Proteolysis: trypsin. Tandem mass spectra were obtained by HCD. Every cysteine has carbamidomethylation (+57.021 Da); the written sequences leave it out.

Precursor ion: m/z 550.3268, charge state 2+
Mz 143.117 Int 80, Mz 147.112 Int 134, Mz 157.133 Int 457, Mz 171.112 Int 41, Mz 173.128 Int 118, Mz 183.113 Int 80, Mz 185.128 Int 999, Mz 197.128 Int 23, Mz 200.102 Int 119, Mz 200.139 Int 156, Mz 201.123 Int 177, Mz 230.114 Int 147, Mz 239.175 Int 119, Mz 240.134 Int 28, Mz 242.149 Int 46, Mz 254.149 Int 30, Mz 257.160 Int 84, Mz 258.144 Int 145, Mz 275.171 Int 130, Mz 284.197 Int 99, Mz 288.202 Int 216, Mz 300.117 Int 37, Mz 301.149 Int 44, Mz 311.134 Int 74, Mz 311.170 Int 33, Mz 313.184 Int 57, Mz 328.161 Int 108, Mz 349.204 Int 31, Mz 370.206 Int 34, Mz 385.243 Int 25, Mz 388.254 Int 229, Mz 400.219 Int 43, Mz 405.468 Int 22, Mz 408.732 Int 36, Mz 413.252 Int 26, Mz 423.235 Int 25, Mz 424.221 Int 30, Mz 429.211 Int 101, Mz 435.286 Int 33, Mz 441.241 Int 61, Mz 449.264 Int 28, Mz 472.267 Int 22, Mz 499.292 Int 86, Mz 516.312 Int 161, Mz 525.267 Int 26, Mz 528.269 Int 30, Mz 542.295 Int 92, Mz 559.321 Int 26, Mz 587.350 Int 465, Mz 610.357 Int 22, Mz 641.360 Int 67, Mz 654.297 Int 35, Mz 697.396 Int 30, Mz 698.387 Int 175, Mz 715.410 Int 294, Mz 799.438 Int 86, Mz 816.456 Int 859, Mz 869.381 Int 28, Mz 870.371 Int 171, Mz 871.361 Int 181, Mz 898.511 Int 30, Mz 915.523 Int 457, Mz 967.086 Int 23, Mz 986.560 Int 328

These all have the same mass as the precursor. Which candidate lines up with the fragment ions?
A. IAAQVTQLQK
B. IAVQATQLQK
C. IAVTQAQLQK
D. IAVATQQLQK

Best fit: C
The b and y ion matches total 7 for A, 10 for B, 13 for C and 10 for D.

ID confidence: almost certain, 99%
Peak assignments: AV-28 internal (143.117) | y1 (147.112) | a2 (157.133) | AV internal (171.112) | VT-28 internal (173.128) | VT-18 internal (183.113) | b2 (185.128) | QA internal (200.102) | VT internal (201.123) | TQ internal (230.114) | QL internal (242.149) | y2-18 (257.160) | y2-17 (258.144) | y2 (275.171) | b3 (284.197) | TQA internal (301.149) | AQL internal (313.184) | QAQ internal (328.161) | QLQ internal (370.206) | b4 (385.243) | y3 (388.254) | y7-17^2 (400.219) | y7^2 (408.732) | TQAQ internal (429.211) | QAQL internal (441.241) | y8-18^2 (449.264) | y4 (516.312) | y5 (587.350) | y6-17 (698.387) | y6 (715.410) | y7 (816.456) | y8 (915.523) | y9 (986.560)